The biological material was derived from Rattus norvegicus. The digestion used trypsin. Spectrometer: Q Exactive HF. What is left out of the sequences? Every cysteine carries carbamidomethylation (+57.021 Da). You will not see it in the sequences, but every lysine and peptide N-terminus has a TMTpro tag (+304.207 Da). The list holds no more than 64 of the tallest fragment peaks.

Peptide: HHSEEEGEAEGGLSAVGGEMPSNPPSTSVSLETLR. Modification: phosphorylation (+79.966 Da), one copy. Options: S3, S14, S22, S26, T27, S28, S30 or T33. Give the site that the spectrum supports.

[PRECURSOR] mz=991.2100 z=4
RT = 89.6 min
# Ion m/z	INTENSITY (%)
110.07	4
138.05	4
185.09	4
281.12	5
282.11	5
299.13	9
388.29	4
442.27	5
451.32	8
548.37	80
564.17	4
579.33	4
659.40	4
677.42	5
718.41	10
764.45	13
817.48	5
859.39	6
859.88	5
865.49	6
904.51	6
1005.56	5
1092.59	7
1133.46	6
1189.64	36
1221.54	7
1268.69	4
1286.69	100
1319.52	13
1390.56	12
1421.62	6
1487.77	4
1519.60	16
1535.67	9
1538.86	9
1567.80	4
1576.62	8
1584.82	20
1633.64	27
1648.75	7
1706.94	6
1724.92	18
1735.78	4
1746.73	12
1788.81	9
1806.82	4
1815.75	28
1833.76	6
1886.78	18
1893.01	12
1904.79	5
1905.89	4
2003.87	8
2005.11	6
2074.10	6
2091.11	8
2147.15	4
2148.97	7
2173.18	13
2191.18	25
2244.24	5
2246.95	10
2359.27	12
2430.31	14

The site of modification is S3; the peptide is HHS(ph)EEEGEAEGGLSAVGGEMPSNPPSTSVSLETLR. What is seen for b8+ at 1319.52, b10+ at 1519.60 and b12+ at 1633.64 fits S3 and does not fit S14. Putting the modification on S3 matches b10+ at 1519.60, y15+ at 1584.82 and b12+ at 1633.64; putting it on S22 does not. Take y11+ at 1189.64, y12+ at 1286.69 and b12+ at 1633.64: this evidence fits S3 and not S26.

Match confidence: near certain
Peak assignments: immonium H (110.07) | int PS (185.09) | int PSN-H2O (281.12) | int PSN (299.13) | b1+ (442.27) | b2+ (579.33) | y6+ (718.41) | y7+ (817.48) | y8+ (904.51) | y9+ (1005.56) | y10+ (1092.59) | b6+ (1133.46) | y11+ (1189.64) | b8-H3PO4+ (1221.54) | y12-H2O+ (1268.69) | y12+ (1286.69) | b8+ (1319.52) | b9+ (1390.56) | b10-H3PO4+ (1421.62) | y14+ (1487.77) | b10+ (1519.60) | b12-H3PO4+ (1535.67) | y15-NH3+ (1567.80) | b11+ (1576.62) | y15+ (1584.82) | b12+ (1633.64) | b13-H3PO4+ (1648.75) | b14-H3PO4+ (1735.78) | b13+ (1746.73) | b33-H3PO4++ (1788.81) | b15-H3PO4+ (1806.82) | b14-H2O+ (1815.75) | b14+ (1833.76) | b15-H2O+ (1886.78) | b15+ (1904.79) | b16-H3PO4+ (1905.89) | b16+ (2003.87) | b19-H3PO4+ (2148.97) | b19+ (2246.95)